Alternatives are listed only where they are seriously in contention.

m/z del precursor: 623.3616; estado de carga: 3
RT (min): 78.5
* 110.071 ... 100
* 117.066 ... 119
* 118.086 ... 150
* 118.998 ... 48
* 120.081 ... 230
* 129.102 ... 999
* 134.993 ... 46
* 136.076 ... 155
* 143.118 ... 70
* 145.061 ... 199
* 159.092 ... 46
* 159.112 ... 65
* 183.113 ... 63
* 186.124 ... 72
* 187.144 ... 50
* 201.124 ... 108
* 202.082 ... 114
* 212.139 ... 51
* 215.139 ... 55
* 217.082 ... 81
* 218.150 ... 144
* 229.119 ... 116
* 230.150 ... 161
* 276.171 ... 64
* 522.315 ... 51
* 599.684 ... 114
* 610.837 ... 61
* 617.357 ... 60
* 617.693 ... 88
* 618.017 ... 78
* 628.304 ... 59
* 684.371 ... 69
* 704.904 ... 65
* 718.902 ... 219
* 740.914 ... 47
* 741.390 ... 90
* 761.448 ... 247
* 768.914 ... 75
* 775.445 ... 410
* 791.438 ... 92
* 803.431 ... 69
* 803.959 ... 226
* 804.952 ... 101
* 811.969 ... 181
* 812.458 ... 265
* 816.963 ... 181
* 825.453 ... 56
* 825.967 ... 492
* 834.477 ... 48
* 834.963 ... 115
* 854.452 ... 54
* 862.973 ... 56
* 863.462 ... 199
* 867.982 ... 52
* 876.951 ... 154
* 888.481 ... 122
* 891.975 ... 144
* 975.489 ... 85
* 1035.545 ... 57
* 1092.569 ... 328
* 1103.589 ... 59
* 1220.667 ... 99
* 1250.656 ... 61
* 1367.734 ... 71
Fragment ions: 218.15: y2+ +KA | 628.30: b6+ | 741.39: b7+ +I | 718.90: b14++ | 775.45: b15++ +I | 825.97: b16++ +T | 201.12: y2-NH3+ | 816.96: b16-H2O++ | 143.12: a2+ | 617.36: prec-H2O+++ | 617.69: prec-NH3+++
Candidates, best first:
1) GIDRDAIAQAVRGLITKA	0.90
Elemental formula: C80H142N26O25; Precursor error: -0.5 ppm; Matched intensity: 23%; Cleavages seen: 5 of 17; Source protein: Transketolase (TKT, P29401); Residues: 606-623; Organism: Homo sapiens; Order not shown by the fragments: G1-A6, A8-L14, K17-A18
Apparently also in the isolation window: SGGSTLFKGFGDRLLSEV/3 at m/z 623.99, with 118.09: y1+ | 145.06: b2+ | 202.08: b3+ | 888.48: y8+ | 1035.55: y9+ | 1092.57: y10+ | 1220.67: y11+ | 1367.73: y12+

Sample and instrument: Species in the dataset: Escherichia coli and Homo sapiens. Conditions of this sample: strain: A549; material: cells. Proteolytic digestion was not part of the sample preparation. Peptides were fragmented with HCD and the spectra were recorded on Orbitrap Exploris 480.